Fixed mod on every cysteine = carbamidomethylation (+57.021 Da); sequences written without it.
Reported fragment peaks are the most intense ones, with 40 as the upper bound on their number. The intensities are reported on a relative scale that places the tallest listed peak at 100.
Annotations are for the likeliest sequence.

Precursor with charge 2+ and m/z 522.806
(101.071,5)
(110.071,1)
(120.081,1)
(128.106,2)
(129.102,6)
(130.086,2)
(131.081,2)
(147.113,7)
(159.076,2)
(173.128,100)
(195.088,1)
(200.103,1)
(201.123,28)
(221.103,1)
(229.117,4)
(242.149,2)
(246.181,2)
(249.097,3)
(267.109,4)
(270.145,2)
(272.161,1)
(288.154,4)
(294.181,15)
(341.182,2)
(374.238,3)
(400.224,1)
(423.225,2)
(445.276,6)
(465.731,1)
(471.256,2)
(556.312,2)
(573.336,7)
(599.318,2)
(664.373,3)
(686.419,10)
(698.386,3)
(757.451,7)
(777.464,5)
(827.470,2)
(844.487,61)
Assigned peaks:
mz,ion
147.113,y1 +K
246.181,y2 +V
374.238,y3 +Q
445.276,y4 +A
573.336,y5 +Q
686.419,y6 +L
757.451,y7 +A
844.487,y8 +S
201.123,b2 +TV
288.154,b3 +S
129.102,y1-H2O
130.086,y1-NH3
556.312,y5-NH3
827.470,y8-NH3
270.145,b3-H2O
341.182,b4-H2O
173.128,a2
131.081,int(SA-CO)
159.076,int(SA)
200.103,int(QA)
242.149,int(LQ)
272.161,int(SAL)
101.071,imm(Q)
Plausible peptides:
1) TVSALQAQVK | firm, 99%
Mods: none
Theoretical neutral mass: 1043.5975 Da
Share of listed intensity explained: 83%
Bonds covered: 8 of 9
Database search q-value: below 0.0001
Order not shown by the fragments: T1-V2

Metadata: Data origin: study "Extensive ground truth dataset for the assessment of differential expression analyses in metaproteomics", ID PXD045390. FASP (pure cultures, matrix 1) or S-Trap (matrices 2, 3) lysis and tryptic digestion, C18 desalting; peptides mixed at defined ratios; 1 µg on 75 cm C18 nanoLC, 140 min gradient, Orbitrap Exploris 480 DDA top15. The proteins had been digested by trypsin. Setup: Orbitrap Exploris 480, HCD.